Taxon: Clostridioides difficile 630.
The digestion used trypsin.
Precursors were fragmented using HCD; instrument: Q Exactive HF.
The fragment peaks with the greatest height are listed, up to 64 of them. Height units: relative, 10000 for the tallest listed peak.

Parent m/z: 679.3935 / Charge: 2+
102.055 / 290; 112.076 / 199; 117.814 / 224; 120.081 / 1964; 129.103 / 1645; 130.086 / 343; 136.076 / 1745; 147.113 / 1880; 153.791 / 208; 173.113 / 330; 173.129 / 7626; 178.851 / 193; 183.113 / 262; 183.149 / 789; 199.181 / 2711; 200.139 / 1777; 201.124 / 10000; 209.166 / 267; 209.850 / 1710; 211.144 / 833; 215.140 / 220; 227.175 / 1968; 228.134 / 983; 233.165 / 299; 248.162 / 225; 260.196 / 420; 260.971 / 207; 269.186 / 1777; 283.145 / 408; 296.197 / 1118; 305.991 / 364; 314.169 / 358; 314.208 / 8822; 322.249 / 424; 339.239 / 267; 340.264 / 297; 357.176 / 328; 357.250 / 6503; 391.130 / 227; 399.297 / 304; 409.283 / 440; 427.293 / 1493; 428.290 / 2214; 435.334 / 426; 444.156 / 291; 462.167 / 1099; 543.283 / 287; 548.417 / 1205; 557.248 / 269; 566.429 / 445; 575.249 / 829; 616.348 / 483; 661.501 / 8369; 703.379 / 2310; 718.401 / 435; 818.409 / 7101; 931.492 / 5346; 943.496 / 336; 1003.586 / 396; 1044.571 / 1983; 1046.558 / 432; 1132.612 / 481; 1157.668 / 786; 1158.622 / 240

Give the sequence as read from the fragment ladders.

The precursor appears at m/z 679.3935 with charge 2+; its neutral mass is 1356.772 Da.

y ladder, read from the C-terminal end, beginning with water plus a proton (19.018):
y1 147.113: +128.095 = K
y2 260.196: +113.083 = L/I
y3 357.250: +97.054 = P
y4 428.290: +71.040 = A
y6 616.348: +188.058 = a gap that fits G + M (order open)
y7 703.379: +87.031 = S
y8 818.409: +115.030 = a gap consistent with D
y9 931.492: +113.083 = L/I
y10 1044.571: +113.079 = L/I
y11 1157.668: +113.097 = L/I
Delta (MH+ - last y): 200.11 = a gap that fits L/I + S, or T + V (order open)

Here is the b series, read from the N-terminus and starting from a proton (1.007):
b2 201.124: +200.117 = a gap that fits L/I + S, or T + V (order open)
b3 314.208: +113.084 = L/I
b4 427.293: +113.085 = L/I

Sequence with mass gaps: <200.117>LLL<115.030>S<188.058>APLK. Read L as L or I.

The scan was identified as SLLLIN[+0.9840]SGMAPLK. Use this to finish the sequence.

Gap 200.117 -> SL (200.116)
Gap 115.030 -> N[+0.9840] (115.027)
Gap 188.058 -> GM (188.062)
Whole peptide: calculated 1356.769 Da, measured 1356.772.

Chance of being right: 99%
Explained peaks:
  147.113 y1
  260.196 y2
  357.250 y3
  428.290 y4
  616.348 y6
  703.379 y7
  818.409 y8
  931.492 y9
  1044.571 y10
  1157.668 y11
  201.124 b2
  314.208 b3
  427.293 b4
  129.103 y1-H2O
  130.086 y1-NH3
  339.239 y3-H2O
  183.113 b2-H2O
  296.197 b3-H2O
  409.283 b4-H2O
  173.129 a2
  399.297 a4
  183.149 int. PL-CO
  199.181 int. LL-CO
  211.144 int. PL
  227.175 int. LL
  391.130 int. N[+0.9840]SGM